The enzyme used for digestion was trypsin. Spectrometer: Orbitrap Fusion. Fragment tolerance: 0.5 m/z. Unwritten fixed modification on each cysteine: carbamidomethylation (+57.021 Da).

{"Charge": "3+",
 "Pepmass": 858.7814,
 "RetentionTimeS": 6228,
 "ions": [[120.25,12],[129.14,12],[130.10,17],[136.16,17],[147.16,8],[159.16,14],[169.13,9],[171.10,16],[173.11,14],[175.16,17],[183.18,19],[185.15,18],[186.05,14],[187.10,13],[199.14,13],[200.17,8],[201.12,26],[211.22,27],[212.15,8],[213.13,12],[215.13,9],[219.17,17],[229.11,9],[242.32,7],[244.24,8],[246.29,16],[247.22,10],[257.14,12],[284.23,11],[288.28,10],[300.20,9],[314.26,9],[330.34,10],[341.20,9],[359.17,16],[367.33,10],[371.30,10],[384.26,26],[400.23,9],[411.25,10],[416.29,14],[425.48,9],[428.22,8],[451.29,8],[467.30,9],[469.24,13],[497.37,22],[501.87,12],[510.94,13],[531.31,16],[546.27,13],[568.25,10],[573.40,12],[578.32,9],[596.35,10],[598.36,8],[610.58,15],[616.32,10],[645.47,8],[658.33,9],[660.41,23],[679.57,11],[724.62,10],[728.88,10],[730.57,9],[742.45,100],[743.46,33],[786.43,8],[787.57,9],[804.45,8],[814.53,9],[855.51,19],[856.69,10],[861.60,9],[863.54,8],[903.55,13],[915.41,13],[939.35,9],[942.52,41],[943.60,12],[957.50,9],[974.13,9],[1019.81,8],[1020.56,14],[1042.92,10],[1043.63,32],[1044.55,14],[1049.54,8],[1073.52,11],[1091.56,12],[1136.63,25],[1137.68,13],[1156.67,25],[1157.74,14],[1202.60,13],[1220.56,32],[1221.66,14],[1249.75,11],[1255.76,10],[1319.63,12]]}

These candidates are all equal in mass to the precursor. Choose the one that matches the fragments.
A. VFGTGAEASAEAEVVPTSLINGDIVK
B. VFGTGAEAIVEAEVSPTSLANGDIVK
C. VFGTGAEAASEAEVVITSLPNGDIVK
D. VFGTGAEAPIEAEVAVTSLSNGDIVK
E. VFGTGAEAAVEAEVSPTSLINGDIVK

The answer is VFGTGAEAASEAEVVITSLPNGDIVK, option C. Tally of matched b and y ions: 14 for A, 7 for B, 20 for C, 8 for D and 10 for E.

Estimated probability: 0.99
Peaks accounted for: 129.14 y1-18; 130.10 y1-17; 147.16 y1; 219.17 a2; 229.11 b2-18 or y2-17; 246.29 y2; 531.31 y5; 645.47 y6; 660.41 b14^2; 742.45 y7; 743.46 y7 M+1; 786.43 b9-18; 804.45 b9; 855.51 y8; 856.69 y8 M+1; 942.52 y9; 943.60 y9 M+1; 1020.56 b11; 1043.63 y10; 1044.55 y10 M+1; 1073.52 b12-18; 1091.56 b12; 1156.67 y11; 1157.74 y11 M+1; 1202.60 b13-18; 1220.56 b13; 1221.66 b13 M+1; 1255.76 y12; 1319.63 b14